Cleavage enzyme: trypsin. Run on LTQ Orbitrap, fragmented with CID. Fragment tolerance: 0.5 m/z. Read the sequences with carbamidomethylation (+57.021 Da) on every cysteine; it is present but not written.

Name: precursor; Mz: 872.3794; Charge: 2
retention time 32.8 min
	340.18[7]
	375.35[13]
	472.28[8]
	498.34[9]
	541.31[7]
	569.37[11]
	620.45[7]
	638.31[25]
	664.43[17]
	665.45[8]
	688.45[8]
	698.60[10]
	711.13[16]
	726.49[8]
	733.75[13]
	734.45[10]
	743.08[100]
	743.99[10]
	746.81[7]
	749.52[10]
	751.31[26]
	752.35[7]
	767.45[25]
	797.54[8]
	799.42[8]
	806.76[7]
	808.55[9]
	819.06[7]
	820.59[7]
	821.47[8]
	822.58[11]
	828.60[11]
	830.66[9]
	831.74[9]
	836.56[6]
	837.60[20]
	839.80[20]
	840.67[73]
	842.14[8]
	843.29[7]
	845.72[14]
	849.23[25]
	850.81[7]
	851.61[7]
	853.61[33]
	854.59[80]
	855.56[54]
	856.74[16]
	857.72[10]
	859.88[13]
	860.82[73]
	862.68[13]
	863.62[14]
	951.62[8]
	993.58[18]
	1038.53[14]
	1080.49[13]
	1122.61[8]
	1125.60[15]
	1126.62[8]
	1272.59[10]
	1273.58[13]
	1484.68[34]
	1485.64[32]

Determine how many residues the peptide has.
It contains 16 residues.

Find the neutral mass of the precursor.
1742.744 Da = 2 × (m/z − 1.00728).

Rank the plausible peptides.
MKPDFSSAESPEM[Oxidation]SGK
Posterior probability: 0.99
Other candidates: none found

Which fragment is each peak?
* 340.18 = b_3-17
* 472.28 = b_4
* 664.43 = y_6
* 665.45 = y_6 13C
* 688.45 = b_6-18
* 743.08 = y_14^2
* 751.31 = y_7
* 752.35 = y_7 13C
* 799.42 = b_15^2
* 836.56 = a_8
* 863.62 = p-18^2
* 951.62 = y_9
* 993.58 = b_9
* 1038.53 = y_10
* 1080.49 = b_10
* 1125.60 = y_11
* 1126.62 = y_11 13C
* 1272.59 = y_12
* 1484.68 = y_14
* 1485.64 = y_14 13C

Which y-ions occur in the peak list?
y6, y7, y9, y10, y11, y12 and y14.

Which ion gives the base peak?
m/z 743.08 represents y_14^2, namely the last 14 residues (PDFSSAESPEMSGK), charge 2+.

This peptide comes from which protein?
Dehydrogenase/reductase SDR family member 1 (Dhrs1, Q99L04), residues 219 to 234.